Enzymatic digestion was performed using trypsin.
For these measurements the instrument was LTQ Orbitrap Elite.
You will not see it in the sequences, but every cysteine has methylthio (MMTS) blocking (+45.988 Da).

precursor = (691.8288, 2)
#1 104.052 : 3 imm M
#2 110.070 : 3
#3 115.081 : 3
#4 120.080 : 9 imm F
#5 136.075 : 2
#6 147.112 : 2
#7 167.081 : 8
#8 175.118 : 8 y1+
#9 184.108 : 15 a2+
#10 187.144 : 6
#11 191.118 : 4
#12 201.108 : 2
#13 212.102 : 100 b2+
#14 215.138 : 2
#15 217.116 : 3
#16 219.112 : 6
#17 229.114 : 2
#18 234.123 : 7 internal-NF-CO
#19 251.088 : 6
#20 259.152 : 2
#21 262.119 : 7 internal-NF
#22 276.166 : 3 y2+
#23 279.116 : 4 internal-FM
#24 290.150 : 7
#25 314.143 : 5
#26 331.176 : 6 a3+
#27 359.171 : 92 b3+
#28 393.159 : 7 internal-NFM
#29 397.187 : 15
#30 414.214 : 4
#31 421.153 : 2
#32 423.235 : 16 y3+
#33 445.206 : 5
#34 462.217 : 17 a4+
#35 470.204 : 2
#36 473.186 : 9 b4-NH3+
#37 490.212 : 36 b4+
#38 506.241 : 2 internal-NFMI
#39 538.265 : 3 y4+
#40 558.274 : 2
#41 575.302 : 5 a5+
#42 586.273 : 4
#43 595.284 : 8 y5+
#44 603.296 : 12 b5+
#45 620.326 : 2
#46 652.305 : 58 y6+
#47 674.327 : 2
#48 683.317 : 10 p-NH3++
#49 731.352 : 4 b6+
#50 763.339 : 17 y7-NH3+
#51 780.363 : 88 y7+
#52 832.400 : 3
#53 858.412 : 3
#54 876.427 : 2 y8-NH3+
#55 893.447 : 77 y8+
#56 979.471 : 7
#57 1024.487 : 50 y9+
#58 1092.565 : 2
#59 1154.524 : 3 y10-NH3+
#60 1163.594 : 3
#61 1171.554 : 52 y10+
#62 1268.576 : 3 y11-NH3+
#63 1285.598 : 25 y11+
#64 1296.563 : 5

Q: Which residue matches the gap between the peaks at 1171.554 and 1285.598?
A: Delta = 114.044; match: asparagine (N) (residue mass 114.043).

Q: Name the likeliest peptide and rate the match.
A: PNFMIQGGDFTR
Estimated probability: 99%

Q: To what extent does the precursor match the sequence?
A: We calculate m/z 691.8297, so the error is -1.3 ppm.